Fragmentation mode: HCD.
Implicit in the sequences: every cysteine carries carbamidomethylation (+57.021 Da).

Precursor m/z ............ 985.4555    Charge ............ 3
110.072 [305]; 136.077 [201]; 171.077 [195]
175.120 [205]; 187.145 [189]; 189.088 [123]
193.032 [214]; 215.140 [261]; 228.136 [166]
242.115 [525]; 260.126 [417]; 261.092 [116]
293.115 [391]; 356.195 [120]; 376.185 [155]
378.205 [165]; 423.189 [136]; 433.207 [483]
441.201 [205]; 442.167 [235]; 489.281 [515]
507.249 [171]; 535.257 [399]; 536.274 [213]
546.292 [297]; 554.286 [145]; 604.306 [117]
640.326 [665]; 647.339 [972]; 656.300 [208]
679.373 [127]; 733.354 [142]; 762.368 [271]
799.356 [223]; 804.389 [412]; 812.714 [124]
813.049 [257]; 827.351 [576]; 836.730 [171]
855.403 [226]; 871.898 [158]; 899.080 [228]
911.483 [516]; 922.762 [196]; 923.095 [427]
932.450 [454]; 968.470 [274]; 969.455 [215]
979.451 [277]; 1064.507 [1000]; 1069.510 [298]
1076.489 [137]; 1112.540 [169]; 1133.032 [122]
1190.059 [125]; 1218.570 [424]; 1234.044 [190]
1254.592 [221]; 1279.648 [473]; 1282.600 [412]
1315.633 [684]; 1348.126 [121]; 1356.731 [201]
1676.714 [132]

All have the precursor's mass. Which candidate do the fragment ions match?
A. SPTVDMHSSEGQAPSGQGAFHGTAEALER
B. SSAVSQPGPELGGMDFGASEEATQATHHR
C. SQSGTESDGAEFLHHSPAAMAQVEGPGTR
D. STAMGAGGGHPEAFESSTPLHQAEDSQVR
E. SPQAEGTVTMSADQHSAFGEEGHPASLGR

Option D, STAMGAGGGHPEAFESSTPLHQAEDSQVR. How many b and y ions match? 2 for A, 1 for B, 1 for C, 19 for D and 1 for E.

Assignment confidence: confident, 99%
Peak assignments: 175.120 [y1], 489.281 [y4], 604.306 [y5], 733.354 [y6], 804.389 [y7], 932.450 [y8], 1069.510 [y9], 535.257 [y9++], 1279.648 [y11], 640.326 [y11++], 1064.507 [y19++], 1133.032 [y20++], 1190.059 [y22++], 1218.570 [y23++], 1282.600 [y25++], 1348.126 [y26++], 899.080 [y26+++], 922.762 [y27+++], 189.088 [b2], 260.126 [b3], 827.351 [b10], 171.077 [b2-H2O], 242.115 [b3-H2O], 799.356 [a10], 979.451 [precursor-H2O+++], 228.136 [internal QV], 110.072 [imm(H)], 923.095 [y27+++ iso1]